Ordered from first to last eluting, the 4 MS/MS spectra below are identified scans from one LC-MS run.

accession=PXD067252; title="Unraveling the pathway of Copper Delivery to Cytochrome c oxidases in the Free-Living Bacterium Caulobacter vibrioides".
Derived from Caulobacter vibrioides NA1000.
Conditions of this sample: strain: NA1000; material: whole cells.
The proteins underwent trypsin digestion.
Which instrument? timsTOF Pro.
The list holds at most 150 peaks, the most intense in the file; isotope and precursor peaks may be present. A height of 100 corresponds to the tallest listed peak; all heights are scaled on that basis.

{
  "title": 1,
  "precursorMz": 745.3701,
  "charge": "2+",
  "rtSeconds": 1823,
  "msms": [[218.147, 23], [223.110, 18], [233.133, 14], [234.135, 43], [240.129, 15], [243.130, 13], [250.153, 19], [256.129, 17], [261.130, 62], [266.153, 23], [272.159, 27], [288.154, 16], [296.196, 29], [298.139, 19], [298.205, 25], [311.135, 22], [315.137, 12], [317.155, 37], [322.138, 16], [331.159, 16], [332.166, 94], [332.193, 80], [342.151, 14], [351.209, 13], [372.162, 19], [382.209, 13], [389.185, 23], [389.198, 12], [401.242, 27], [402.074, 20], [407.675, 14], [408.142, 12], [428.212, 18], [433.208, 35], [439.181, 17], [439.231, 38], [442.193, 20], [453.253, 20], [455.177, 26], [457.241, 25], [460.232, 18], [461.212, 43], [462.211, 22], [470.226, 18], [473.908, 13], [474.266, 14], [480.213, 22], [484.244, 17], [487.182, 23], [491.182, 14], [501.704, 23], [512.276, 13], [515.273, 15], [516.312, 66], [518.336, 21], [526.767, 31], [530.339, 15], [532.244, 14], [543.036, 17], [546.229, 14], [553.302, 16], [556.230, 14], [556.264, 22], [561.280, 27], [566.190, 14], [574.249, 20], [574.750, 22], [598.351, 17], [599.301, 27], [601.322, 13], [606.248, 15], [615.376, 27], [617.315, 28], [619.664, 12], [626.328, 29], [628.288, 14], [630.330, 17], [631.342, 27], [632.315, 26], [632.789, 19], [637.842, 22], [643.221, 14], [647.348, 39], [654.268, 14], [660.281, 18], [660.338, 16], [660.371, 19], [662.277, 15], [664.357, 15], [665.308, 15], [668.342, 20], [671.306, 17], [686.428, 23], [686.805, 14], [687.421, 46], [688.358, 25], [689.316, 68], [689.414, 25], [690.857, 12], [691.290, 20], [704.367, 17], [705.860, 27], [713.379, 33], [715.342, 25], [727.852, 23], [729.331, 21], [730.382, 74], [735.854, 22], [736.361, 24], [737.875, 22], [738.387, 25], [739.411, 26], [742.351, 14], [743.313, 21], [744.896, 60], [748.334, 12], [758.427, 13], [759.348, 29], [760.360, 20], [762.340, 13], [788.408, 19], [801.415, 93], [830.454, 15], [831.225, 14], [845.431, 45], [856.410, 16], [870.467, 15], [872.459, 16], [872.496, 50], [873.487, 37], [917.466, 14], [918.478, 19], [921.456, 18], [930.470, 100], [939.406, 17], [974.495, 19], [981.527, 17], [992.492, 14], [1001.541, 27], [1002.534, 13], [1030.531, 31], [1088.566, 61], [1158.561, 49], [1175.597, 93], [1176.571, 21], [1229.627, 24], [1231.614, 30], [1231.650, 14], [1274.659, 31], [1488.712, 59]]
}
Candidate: M[Oxidation]LAEVEAANADLAR
Confidence in the match: strong, 90%
Also possible: none in contention
Bond coverage: 7 of 13 | Stretches of unproven order: M1-L2, A8-A10, D11-R14
Peak annotations: y(4) = 474.27, y(7) +ANA = 730.38, y(8) +A = 801.42, y(9) +E = 930.47, y(10)(2+) +V = 515.27, y(11) +E = 1158.56, y(12) +A = 1229.63, b(2) +M[Oxidation]L = 261.13, b(3) +A = 332.17, b(4) +E = 461.21, b(6) +VE = 689.32, b(7) +A = 760.36, y(4)-NH3 = 457.24, b(6)-H2O = 671.31, b(7)-H2O = 742.35, a(2) = 233.13, parent-CH4SO(2+) = 713.38, parent-H2O(2+) = 736.36, b(4) iso1 = 462.21

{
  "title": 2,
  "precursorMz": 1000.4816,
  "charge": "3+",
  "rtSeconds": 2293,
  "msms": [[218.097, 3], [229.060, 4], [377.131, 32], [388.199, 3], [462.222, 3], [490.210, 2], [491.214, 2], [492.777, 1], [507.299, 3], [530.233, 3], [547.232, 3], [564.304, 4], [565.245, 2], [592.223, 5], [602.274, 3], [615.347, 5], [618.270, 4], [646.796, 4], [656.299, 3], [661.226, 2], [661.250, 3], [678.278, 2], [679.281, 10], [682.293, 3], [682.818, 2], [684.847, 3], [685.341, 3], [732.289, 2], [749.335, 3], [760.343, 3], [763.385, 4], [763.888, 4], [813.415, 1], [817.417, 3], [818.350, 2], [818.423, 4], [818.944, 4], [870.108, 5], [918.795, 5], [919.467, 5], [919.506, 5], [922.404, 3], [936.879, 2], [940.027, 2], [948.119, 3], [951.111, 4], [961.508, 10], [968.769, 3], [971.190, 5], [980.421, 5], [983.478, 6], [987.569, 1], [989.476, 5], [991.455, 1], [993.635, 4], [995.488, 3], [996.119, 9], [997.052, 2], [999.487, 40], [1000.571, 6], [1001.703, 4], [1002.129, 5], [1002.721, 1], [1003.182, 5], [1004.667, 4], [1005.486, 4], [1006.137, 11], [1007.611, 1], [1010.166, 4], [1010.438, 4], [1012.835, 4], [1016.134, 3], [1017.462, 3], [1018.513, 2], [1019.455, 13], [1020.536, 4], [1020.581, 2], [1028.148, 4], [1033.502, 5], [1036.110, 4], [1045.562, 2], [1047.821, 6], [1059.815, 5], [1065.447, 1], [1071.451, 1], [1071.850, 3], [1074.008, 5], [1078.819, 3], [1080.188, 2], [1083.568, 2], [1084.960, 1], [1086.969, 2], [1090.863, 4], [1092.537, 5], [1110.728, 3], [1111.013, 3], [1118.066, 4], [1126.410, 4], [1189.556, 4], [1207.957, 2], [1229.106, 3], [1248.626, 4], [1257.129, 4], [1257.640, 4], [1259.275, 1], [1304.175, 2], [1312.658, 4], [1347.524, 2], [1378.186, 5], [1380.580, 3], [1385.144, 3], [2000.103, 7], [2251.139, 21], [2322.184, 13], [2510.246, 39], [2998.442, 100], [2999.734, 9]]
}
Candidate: NMMLGMASQDPSLVGVRPNGQDDTPQLK
Confidence in the match: strong, 90%
Also possible: none in contention
Bond coverage: 9 of 27 | Stretches of unproven order: N1-M2, S8-Q9, D10-V16, R17-Q21, D22-K28
Peak annotations: y(12)(2+) = 684.85, y(19)(2+) = 1018.51, y(21) +SQ = 2251.14, y(22) +A = 2322.18, y(24) +GM = 2510.25, y(26)(3+) +ML = 918.80, b(3) +NMM = 377.13, b(4) +L = 490.21, b(5) +G = 547.23, b(6) +M = 678.28, b(21)(2+) = 1092.54, y(9)-H2O = 983.48, b(2)-NH3 = 229.06, b(6)-NH3 = 661.25, b(7)-NH3 = 732.29, b(8)-H2O = 818.35, b(19)-NH3(2+) = 991.46, a(2) = 218.10, a(4) = 462.22

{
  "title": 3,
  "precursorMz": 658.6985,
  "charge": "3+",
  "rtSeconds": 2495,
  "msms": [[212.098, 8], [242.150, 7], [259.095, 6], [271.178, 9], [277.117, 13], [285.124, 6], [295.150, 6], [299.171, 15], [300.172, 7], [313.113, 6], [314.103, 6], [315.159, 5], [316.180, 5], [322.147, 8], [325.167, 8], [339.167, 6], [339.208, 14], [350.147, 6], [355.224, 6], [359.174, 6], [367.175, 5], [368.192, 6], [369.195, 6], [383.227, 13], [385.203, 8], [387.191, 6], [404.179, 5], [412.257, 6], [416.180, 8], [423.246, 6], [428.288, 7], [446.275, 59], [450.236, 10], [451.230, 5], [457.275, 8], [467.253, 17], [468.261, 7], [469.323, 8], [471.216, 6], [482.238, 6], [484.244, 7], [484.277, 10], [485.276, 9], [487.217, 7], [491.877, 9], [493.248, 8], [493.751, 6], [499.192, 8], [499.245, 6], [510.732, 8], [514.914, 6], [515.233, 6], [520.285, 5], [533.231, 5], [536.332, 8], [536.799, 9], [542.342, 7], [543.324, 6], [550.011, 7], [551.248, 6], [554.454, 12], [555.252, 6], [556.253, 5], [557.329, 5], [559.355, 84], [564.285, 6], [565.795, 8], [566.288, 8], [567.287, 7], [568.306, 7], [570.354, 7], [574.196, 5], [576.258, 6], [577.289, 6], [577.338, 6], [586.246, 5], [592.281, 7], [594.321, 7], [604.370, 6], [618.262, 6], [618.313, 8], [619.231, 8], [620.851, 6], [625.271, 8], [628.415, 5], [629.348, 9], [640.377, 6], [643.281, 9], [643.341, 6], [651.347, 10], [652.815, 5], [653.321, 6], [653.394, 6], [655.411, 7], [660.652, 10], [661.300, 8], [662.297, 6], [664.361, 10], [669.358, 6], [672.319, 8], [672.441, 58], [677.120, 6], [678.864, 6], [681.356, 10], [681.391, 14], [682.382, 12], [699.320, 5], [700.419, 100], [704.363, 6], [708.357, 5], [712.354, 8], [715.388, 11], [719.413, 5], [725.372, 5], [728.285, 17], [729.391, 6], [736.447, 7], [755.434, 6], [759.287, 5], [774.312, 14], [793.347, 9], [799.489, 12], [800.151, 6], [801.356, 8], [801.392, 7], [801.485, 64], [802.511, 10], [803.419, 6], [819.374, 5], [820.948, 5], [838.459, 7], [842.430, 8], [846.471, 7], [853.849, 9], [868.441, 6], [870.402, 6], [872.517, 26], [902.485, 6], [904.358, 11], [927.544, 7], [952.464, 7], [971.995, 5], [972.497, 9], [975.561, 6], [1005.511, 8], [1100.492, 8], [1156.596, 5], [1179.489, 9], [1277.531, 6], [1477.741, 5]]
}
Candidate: GLQSVTITSNTAELITAVR
Confidence in the match: strong, 90%
Also possible: none in contention
Bond coverage: 7 of 18 | Stretches of unproven order: G1-L2, S4-T11, T16-R19
Peak annotations: y(4) = 446.28, y(5) +I = 559.36, y(6) +L = 672.44, y(7) +E = 801.49, y(8) +A = 872.52, y(16)(2+) = 838.46, y(17)(2+) +Q = 902.49, b(3) +GLQ = 299.17, y(6)-NH3 = 655.41, y(12)-H2O(2+) = 629.35, b(4)-H2O = 368.19, b(5)-H2O = 467.25, b(6)-H2O = 568.31, b(7)-H2O = 681.39, b(7)-NH3 = 682.38, b(12)-NH3 = 1156.60, a(3) = 271.18, int(TSNT) = 404.18, int(NTAE) = 416.18, b(5)-H2O iso1 = 468.26
Likely also present: QQFEQMEEQVPLMLAR, 3+, precursor 659.65. Ions: b(4) = 533.23, y(6) = 700.42, y(7) = 799.49, y(8) = 927.54

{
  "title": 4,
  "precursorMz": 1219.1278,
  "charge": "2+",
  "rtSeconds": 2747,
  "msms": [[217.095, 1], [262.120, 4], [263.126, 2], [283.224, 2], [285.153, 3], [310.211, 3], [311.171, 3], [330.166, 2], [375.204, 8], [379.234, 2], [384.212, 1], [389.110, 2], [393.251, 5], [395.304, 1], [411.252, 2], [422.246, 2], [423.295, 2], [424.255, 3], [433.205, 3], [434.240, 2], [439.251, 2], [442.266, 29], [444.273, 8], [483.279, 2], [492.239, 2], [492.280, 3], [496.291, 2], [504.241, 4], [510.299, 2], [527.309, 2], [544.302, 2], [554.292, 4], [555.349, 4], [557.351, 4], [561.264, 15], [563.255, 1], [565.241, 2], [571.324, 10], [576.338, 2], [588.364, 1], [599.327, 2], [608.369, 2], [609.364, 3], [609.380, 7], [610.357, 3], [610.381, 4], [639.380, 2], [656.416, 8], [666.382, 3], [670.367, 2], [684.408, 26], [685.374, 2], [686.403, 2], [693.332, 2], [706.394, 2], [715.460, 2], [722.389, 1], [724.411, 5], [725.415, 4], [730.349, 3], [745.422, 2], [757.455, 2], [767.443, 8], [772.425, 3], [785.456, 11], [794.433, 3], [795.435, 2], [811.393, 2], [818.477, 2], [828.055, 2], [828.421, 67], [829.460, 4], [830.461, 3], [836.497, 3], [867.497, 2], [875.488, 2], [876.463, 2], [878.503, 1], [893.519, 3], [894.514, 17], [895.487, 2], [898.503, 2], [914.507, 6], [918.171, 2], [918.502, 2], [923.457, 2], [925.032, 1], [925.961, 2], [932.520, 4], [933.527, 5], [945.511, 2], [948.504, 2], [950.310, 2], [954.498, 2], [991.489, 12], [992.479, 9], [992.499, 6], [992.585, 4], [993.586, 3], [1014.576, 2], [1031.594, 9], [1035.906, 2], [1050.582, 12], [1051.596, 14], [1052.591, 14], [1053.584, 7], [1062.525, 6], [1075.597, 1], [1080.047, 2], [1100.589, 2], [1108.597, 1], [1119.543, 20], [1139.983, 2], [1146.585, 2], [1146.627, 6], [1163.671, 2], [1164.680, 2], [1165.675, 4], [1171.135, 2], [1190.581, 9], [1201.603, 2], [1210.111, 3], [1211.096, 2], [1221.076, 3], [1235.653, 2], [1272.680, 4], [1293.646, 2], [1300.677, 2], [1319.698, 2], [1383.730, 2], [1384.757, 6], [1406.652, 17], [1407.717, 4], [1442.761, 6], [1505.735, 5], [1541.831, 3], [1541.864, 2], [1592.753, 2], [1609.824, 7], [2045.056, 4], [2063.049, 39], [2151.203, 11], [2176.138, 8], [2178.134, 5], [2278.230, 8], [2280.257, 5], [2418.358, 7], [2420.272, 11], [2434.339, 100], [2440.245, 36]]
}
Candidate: FNLPVITFVDTAGAYPGLGAEER
Confidence in the match: very strong, 99%
Also possible: none in contention
Bond coverage: 16 of 22 | Stretches of unproven order: F1-N2, P4-V5, P16-L18, E21-R23
Peak annotations: y(3) +EER = 433.21, y(4) +A = 504.24, y(5) +G = 561.26, y(8) +PGL = 828.42, y(9) +Y = 991.49, y(10) +A = 1062.53, y(11) +G = 1119.54, y(12) +A = 1190.58, y(14) +DT = 1406.65, y(15) +V = 1505.74, y(20) = 2063.05, y(21) +L = 2176.14, b(2) +FN = 262.12, b(3) +L = 375.20, b(5) +PV = 571.32, b(6) +I = 684.41, b(7) +T = 785.46, b(8) +F = 932.52, b(9) +V = 1031.59, b(10) +D = 1146.63, b(15) = 1609.82, y(8)-NH3 = 811.39, y(20)-H2O = 2045.06, y(21)-NH3(2+) = 1080.05, b(5)-NH3 = 554.29, b(7)-H2O = 767.44, b(8)-H2O = 914.51, b(9)-NH3 = 1014.58, a(6) = 656.42, parent-H2O(2+) = 1210.11, int(LPV) = 310.21, int(LPVI) = 423.30, int(NLPV) = 424.26, b(2) iso1 = 263.13, y(9) iso1 = 992.50